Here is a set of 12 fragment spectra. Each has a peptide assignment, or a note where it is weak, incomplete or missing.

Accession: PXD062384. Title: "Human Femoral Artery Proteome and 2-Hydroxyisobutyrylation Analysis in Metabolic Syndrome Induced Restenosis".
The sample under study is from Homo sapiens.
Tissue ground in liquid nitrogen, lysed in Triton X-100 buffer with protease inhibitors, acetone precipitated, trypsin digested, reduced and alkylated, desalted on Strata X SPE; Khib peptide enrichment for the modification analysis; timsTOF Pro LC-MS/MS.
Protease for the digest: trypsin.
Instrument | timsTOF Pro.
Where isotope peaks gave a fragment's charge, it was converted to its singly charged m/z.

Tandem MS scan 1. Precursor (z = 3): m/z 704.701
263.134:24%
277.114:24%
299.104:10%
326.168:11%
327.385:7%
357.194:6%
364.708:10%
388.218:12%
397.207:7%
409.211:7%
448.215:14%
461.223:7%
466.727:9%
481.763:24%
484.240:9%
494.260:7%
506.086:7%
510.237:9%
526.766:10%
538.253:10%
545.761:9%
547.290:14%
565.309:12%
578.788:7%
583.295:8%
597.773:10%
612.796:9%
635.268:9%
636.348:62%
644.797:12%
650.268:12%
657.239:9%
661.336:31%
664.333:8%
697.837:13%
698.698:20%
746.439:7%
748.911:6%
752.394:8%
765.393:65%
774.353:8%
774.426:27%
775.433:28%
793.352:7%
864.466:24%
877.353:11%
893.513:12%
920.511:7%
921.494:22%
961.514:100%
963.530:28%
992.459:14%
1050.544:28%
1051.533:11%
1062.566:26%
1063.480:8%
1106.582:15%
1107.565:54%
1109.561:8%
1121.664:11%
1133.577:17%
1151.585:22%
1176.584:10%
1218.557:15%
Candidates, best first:
#1 [+26.0157]-NAVHVNLFETPVEAQYVR, probability 50%
#2 anything else, probability 50%
Peak identities:
m/z 397.207: int. PVEA
m/z 547.290: b5
m/z 565.309: y4
m/z 636.348: y5
m/z 661.336: b6
m/z 698.698: p-H2O(3+)
m/z 765.393: y6
m/z 774.426: b7
m/z 864.466: y7
m/z 921.494: b8
m/z 961.514: y8
m/z 1050.544: b9
m/z 1062.566: y9
m/z 1133.577: b10-H2O
m/z 1151.585: b10

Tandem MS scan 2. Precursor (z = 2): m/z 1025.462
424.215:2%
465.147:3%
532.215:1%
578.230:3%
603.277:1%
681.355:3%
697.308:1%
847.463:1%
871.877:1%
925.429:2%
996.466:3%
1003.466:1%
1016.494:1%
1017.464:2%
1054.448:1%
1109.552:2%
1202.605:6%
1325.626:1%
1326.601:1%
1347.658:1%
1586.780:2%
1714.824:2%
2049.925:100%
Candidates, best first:
#1 C[+119.0041]LELFSELAEDKENYK, probability 85%
#2 anything else, probability 15%
Peak identities:
m/z 424.215: y3
m/z 465.147: b3
m/z 578.230: b4
m/z 681.355: y5
m/z 925.429: y7
m/z 996.466: y8
m/z 1054.448: b8
m/z 1109.552: y9
m/z 1325.626: y11
m/z 1714.824: y14
m/z 2049.925: p

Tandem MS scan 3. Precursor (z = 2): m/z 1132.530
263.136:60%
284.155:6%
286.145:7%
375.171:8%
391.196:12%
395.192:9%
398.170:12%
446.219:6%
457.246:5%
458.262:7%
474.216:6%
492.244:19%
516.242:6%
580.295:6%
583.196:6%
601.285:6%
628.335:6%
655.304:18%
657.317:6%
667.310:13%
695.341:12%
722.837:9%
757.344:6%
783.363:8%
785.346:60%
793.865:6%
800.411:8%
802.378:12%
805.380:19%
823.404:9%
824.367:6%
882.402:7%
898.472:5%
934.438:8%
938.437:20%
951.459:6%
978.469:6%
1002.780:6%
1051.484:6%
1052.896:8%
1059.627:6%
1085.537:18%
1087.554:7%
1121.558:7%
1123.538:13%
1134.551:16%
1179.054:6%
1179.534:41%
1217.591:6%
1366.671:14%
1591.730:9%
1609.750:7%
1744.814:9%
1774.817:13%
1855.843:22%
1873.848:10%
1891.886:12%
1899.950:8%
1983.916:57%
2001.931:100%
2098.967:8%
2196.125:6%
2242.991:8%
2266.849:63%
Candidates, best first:
#1 ERPGSEEPPAEPVSFYTQPF, probability 90%
Peak identities:
m/z 263.136: y2
m/z 391.196: y3
m/z 395.192: int. EPPA
m/z 398.170: int. SFY
m/z 492.244: y4
m/z 655.304: y5
m/z 695.341: int. PVSFYT
m/z 722.837: b14-H2O(2+)
m/z 757.344: a7
m/z 785.346: b7
m/z 802.378: y6
m/z 805.380: b15(2+)
m/z 882.402: b8
m/z 1085.537: y9
m/z 1123.538: p-H2O(2+)
m/z 1179.534: b11
m/z 1591.730: b15-H2O
m/z 1609.750: b15
m/z 1855.843: b17-H2O
m/z 1873.848: b17
m/z 1983.916: b18-H2O
m/z 2001.931: b18
m/z 2098.967: b19

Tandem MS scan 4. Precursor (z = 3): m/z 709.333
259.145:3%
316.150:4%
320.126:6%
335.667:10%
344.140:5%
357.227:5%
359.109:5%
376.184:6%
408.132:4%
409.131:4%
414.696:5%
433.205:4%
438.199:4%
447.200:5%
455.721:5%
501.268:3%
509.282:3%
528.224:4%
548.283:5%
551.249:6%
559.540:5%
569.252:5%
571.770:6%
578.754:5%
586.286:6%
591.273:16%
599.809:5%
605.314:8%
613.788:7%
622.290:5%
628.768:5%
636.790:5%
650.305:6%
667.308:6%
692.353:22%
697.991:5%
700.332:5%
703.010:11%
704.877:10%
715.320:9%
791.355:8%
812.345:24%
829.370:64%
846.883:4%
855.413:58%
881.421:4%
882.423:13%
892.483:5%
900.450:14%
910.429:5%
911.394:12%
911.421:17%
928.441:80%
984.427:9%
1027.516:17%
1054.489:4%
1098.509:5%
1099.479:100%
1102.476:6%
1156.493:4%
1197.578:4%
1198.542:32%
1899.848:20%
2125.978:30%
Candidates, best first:
#1 QVKDN[+0.9840]ENVVN[+0.9840]EYSSELEK, probability 85%
#2 Q[+0.9840]VKDNENVVN[+0.9840]EYSSELEK, probability 15%
Peak identities under the best match:
m/z 455.721: b8-H2O(2+)
m/z 569.252: b5-NH3
m/z 571.770: b10(2+)
m/z 586.286: b5
m/z 591.273: y10-NH3(2+)
m/z 605.314: y5
m/z 692.353: y6
m/z 715.320: b6
m/z 812.345: b7-NH3
m/z 829.370: b7
m/z 855.413: y7
m/z 900.450: a8
m/z 910.429: b8-H2O
m/z 911.421: b8-NH3
m/z 928.441: b8
m/z 1027.516: b9
m/z 1099.479: y9
m/z 1198.542: y10
m/z 2125.978: p

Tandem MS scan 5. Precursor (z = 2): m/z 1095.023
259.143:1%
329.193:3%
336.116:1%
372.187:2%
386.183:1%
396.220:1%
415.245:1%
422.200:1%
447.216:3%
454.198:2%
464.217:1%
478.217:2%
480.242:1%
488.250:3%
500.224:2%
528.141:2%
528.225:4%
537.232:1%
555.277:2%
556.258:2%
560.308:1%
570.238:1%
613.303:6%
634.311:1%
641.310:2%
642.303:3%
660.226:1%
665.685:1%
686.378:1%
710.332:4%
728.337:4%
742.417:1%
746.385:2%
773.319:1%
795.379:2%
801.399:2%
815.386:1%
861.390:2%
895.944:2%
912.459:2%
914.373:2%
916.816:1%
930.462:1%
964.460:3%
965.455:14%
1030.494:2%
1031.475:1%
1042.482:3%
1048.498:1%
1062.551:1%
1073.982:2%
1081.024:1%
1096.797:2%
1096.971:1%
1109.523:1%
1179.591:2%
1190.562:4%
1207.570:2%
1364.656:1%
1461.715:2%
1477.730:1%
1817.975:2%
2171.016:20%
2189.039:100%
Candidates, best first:
#1 EGFGHLSPT[-18.0106]GTTEFWLGNEK, probability 20%
#2 EGFGHLSPTGT[-18.0106]TEFWLGNEK, probability 10%
#3 anything else, probability 70%
Peak identities under the best match:
m/z 372.187: y3-H2O
m/z 447.216: y4
m/z 528.225: b5
m/z 560.308: y5
m/z 641.310: b6
m/z 710.332: b7-H2O
m/z 728.337: b7
m/z 746.385: y6
m/z 815.386: b15(2+)
m/z 965.455: b10
m/z 1030.494: y19(2+)
m/z 1048.498: b11-H2O
m/z 1207.570: y10-NH3
m/z 1364.656: y12
m/z 1461.715: y13
m/z 2189.039: p

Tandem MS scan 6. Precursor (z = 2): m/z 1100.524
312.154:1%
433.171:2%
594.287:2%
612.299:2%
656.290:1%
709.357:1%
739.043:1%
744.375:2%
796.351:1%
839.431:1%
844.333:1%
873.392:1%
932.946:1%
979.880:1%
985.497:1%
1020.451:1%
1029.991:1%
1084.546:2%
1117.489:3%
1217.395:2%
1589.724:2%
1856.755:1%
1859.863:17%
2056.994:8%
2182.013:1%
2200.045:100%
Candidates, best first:
#1 GSPVPSSPFQVPVTEGC[+57.0215]DPSR, probability 85%
#2 anything else, probability 15%
Peak identities:
m/z 594.287: b7-H2O
m/z 612.299: b7
m/z 709.357: b8
m/z 873.392: y16-NH3(2+)
m/z 1020.451: y9
m/z 1117.489: y10
m/z 1859.863: y17
m/z 2200.045: p

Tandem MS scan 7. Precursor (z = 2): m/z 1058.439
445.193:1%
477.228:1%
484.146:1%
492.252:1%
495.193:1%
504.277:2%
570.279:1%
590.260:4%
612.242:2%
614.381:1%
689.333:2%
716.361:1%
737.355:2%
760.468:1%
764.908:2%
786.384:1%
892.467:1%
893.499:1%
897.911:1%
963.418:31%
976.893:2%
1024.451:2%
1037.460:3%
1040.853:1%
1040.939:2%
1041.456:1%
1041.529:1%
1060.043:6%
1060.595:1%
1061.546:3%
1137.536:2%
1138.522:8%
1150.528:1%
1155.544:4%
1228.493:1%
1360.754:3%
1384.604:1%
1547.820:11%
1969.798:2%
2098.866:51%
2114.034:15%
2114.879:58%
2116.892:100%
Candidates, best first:
#1 QQC[+57.0215]KDIDEC[+57.0215]DIVPDAC[+57.0215]K and a sodium ion in place of a proton (+21.982 Da), position not fixed by the fragments, probability 40%
#2 anything else, probability 60%
Peak identities:
m/z 590.260: y5
m/z 689.333: y6
m/z 976.893: b16-NH3(2+)
m/z 1228.493: y10
m/z 1969.798: b16

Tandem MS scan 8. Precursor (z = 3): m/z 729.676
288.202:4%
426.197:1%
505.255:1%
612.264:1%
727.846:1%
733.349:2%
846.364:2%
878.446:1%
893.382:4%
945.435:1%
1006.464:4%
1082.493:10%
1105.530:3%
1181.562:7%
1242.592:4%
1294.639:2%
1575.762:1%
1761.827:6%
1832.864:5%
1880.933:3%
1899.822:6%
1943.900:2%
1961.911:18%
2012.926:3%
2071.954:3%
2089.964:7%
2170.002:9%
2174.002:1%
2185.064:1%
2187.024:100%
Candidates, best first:
#1 PQEAGEYAVHVLC[+57.0215]NSEDIR, probability 99%
Peak identities:
m/z 288.202: y2
m/z 426.197: b4
m/z 612.264: b6
m/z 727.846: b13(2+)
m/z 733.349: y6
m/z 846.364: b8
m/z 893.382: y7
m/z 945.435: b9
m/z 1006.464: y8
m/z 1082.493: b10
m/z 1105.530: y9
m/z 1181.562: b11
m/z 1242.592: y10
m/z 1294.639: b12
m/z 1575.762: y13
m/z 1761.827: y15
m/z 1832.864: y16
m/z 1899.822: b17
m/z 1943.900: y17-H2O
m/z 1961.911: y17
m/z 2071.954: y18-H2O
m/z 2089.964: y18
m/z 2187.024: p

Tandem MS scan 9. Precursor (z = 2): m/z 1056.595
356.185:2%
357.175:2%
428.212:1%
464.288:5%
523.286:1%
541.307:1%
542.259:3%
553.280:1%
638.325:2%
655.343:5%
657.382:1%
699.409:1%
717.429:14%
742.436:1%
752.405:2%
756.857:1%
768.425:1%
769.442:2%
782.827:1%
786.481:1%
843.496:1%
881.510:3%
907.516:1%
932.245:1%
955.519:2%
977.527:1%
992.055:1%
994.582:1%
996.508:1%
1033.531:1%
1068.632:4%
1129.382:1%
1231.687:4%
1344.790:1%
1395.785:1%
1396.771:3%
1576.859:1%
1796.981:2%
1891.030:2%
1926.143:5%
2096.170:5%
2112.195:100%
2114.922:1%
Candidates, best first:
#1 NALQ[+0.9840]NIILYHLTPGVFIGK, probability 50%
#2 NALQN[+0.9840]IILYHLTPGVFIGK, probability 35%
#3 N[+0.9840]ALQNIILYHLTPGVFIGK, probability 10%
Peak identities under the best match:
m/z 357.175: int. LQ[+0.9840]N
m/z 428.212: b4
m/z 464.288: y4
m/z 542.259: b5
m/z 655.343: b6
m/z 717.429: y7
m/z 768.425: b7
m/z 881.510: b8
m/z 907.516: y16(2+)
m/z 1068.632: y10
m/z 1231.687: y11
m/z 1796.981: y16-NH3
m/z 1891.030: b17-H2O
m/z 2112.195: p

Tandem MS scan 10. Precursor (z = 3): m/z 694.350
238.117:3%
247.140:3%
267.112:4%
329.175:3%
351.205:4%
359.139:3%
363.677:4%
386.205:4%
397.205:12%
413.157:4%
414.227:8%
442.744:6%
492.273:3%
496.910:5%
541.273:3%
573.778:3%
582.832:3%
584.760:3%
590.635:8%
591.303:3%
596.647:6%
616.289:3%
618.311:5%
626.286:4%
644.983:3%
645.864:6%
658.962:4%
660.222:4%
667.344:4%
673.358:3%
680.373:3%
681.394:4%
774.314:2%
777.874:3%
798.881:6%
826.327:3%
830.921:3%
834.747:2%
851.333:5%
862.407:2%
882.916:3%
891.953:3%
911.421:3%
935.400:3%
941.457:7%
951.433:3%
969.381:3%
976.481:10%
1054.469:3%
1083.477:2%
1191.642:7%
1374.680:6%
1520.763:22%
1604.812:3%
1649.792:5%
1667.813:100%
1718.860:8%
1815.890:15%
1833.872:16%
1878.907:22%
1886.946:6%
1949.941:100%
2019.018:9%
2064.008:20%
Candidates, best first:
#1 KVADALTNAVAHVDDM[+15.9949]PNAL, probability 85%
#2 KVADALTNAVAHVDDMP[+15.9949]NAL, probability 15%
Peak identities under the best match:
m/z 359.139: int. M[+15.9949]PN
m/z 397.205: b4-NH3
m/z 414.227: b4
m/z 442.744: b9(2+)
m/z 492.273: b10(2+)
m/z 626.286: y12-NH3(2+)
m/z 645.864: b13(2+)
m/z 681.394: b7-H2O
m/z 798.881: y15(2+)
m/z 882.916: b17(2+)
m/z 1191.642: b12
m/z 1520.763: b15
m/z 1649.792: b16-H2O
m/z 1667.813: b16
m/z 1878.907: b18
m/z 1949.941: b19

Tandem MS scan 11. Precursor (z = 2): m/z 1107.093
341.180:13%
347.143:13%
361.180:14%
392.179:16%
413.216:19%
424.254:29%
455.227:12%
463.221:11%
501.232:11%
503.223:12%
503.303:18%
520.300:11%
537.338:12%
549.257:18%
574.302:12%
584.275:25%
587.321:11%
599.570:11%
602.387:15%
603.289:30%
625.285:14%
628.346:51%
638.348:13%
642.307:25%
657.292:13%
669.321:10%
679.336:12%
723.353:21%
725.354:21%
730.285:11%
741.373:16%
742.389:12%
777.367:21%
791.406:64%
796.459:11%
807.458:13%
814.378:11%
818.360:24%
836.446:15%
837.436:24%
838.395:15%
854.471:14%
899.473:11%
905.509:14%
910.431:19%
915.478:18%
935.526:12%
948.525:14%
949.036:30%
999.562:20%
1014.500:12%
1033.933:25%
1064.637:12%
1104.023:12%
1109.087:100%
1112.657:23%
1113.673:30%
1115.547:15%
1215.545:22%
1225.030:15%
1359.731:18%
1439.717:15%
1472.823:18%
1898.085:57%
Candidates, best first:
#1 DTTPLNVLC[+57.0215]SP[+15.9949]GIQVVSVGIK, probability 35%
#2 anything else, probability 65%
Peak identities:
m/z 602.387: y6
m/z 625.285: b6-NH3
m/z 642.307: b6
m/z 741.373: b7
m/z 836.446: b8-H2O
m/z 837.436: b8-NH3
m/z 854.471: b8
m/z 948.525: y18(2+)
m/z 1014.500: b9
m/z 1112.657: y11
m/z 1359.731: y13
m/z 1472.823: y14

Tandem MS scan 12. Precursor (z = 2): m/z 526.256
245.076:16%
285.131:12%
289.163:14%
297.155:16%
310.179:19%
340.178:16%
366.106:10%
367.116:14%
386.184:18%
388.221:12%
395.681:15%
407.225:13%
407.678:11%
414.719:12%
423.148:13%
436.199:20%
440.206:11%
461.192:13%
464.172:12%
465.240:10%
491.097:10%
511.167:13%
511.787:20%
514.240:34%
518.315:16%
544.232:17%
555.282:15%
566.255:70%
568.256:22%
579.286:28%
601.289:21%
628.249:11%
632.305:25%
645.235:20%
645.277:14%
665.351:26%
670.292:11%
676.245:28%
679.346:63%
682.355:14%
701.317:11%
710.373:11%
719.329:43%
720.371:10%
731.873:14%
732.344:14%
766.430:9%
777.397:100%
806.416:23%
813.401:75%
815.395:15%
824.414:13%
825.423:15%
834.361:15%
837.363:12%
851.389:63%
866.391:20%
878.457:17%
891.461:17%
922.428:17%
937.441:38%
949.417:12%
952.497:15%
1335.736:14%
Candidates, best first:
#1 THFQMPYK, probability 65%
#2 anything else, probability 35%
Peak identities:
m/z 310.179: y2
m/z 386.184: b3
m/z 407.225: y3
m/z 514.240: b4
m/z 628.249: b5-NH3
m/z 645.277: b5
m/z 813.401: y6